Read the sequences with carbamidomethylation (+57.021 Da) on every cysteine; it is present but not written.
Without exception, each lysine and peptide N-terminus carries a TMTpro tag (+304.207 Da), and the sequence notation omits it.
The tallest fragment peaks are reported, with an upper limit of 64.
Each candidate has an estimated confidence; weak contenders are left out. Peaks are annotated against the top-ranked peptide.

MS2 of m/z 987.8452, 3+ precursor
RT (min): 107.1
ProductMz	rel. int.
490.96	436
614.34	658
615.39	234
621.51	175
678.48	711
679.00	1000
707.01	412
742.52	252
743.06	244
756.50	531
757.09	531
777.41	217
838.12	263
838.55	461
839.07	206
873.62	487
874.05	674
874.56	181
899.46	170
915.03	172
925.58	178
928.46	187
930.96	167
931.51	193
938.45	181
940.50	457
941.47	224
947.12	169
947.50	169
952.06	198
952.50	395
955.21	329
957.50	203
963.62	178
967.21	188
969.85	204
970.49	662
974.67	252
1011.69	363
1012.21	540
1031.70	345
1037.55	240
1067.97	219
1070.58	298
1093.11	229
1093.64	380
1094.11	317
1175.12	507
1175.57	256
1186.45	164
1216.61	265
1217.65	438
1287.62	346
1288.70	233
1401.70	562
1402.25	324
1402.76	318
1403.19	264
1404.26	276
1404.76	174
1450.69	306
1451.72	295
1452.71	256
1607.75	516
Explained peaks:
b3^2+ 490.96
y6 614.34
y6 13C 615.39
b6^2+ 678.48
b7^2+ 707.01
b8^2+ 756.50
y7 777.41
b10^2+ 873.62
y8 940.50
y8 13C 941.47
b11^2+ 947.12
a3 952.50
b3-NH3 963.62
b12^2+ 1011.69
b13^2+ 1093.11
y10 1216.61
y11 1287.62
y11 13C 1288.70
y12 1450.69
y12 13C 1451.72
Likeliest peptide: QKDFLDGVYAFEYYPSTPGR (very strong)
Molecular formula: C126[13C]14H203N27[15N]4O39 | Bond coverage: 10 of 19 | Organism: Homo sapiens | Residues whose order the peaks leave open: Q1-D3, F4-D6, P15-R20

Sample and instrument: Biological source: Homo sapiens. Experimental condition: material: cultured cells; extract: OOPS interface (RNA-bound proteins); mixed conditions: mesothelioma patient-derived cell lines 7T, 8T, 13T and healthy primary control cells. For digestion, trypsin was used. For these measurements the instrument was Orbitrap Fusion Lumos and fragmentation was done by CID. Fragments were measured at unit resolution, so match them within 0.5 m/z.